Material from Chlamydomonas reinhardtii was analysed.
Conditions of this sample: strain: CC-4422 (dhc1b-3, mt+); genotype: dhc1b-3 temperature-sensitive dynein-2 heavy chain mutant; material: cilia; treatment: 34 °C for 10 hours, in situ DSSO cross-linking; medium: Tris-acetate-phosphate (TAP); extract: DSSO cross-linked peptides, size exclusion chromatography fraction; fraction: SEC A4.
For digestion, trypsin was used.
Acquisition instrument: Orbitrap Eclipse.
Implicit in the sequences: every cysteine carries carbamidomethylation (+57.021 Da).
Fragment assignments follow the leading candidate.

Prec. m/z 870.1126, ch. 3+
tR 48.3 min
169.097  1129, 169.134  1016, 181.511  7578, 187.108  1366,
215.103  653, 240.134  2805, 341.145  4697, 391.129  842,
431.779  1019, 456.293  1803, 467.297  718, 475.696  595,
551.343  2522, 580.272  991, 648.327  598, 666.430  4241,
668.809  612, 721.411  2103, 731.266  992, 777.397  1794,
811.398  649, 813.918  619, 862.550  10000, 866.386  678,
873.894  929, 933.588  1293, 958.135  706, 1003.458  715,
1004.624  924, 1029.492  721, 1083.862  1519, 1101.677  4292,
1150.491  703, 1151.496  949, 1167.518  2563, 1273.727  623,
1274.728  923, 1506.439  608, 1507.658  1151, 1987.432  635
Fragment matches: 456.29 (y4), 666.43 (y6), 862.55 (y8), 431.78 (y8^2), 933.59 (y9), 467.30 (y9^2), 1004.62 (y10), 1101.68 (y11), 551.34 (y11^2), 1273.73 (y13), 721.41 (y15^2), 777.40 (b6), 1167.52 (b9), 1507.66 (b13), 1003.46 (b8-17), 1150.49 (b9-17), 169.10 (int(PA)), 240.13 (int(PAA)), 341.15 (int(PAGD)), 391.13 (int(NEM[Oxidation])), 1151.50 (b9-17+i), 1274.73 (y13+i)
Shortlist:
1. QLQM[Oxidation]FLNEM[Oxidation]PAGDPAAPVPLPALR | 90%
Modified residues: oxidation on M4 and oxidation on M9
Elemental formula: C116H186N30O34S2
Mass error: -1.1 ppm
Matched intensity: 69%
Bonds covered: 9 of 23
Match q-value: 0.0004
From protein: Dynein axonemal heavy chain 7 (CHLRE_05g244250v5, A0A2K3DSC5)
Protein positions: 3893-3916
Order taken from the database: Q1-L6, N7-M9, P10-A11, G12-D13, P17-V18, P19-L20, P21-R24